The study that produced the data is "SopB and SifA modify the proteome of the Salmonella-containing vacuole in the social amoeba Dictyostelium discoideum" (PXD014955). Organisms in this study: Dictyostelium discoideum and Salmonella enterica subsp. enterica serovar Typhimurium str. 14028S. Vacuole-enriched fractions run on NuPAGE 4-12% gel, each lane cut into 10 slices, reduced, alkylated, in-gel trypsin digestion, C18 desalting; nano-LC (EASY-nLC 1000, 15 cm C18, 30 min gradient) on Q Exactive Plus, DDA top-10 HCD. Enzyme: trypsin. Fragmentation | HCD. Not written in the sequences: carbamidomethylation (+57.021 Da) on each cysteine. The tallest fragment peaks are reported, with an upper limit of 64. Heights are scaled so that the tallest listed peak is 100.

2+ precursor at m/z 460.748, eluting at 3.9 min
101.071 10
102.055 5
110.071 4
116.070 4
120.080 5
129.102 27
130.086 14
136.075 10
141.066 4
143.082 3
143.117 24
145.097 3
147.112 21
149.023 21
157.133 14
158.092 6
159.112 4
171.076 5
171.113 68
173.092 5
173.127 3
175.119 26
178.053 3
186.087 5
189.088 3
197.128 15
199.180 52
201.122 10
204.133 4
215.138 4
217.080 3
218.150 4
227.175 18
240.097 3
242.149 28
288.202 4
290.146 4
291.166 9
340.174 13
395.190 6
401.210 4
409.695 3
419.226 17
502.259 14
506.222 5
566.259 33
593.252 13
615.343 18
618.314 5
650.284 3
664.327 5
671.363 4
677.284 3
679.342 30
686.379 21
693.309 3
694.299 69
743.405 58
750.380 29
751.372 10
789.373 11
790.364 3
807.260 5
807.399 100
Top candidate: LGALM[Oxidation]QGSK (99%)
Modified residues: oxidation on M5
Theoretical neutral mass: 919.4797 Da
Matched intensity: 58%
Backbone bonds with an ion: 7 of 8
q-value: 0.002
Protein: Peroxisomal multifunctional enzyme A (mfeA, Q9NKW1)
Observed mass: 919.481 Da
Order taken from the database: G7-S8
Fragment ions: 101.071 Q immonium | 129.102 y1-H2O | 130.086 y1-NH3 | 143.117 a2 | 147.112 y1 | 158.092 internal QG-CO | 171.113 b2 | 186.087 internal QG | 242.149 b3 | 291.166 y3 | 340.174 y6++ | 401.210 y4-H2O | 419.226 y4 | 502.259 y5-CH4SO | 566.259 y5 | 615.343 y6-CH4SO | 679.342 y6 | 686.379 y7-CH4SO | 743.405 y8-CH4SO | 750.380 y7 | 807.399 y8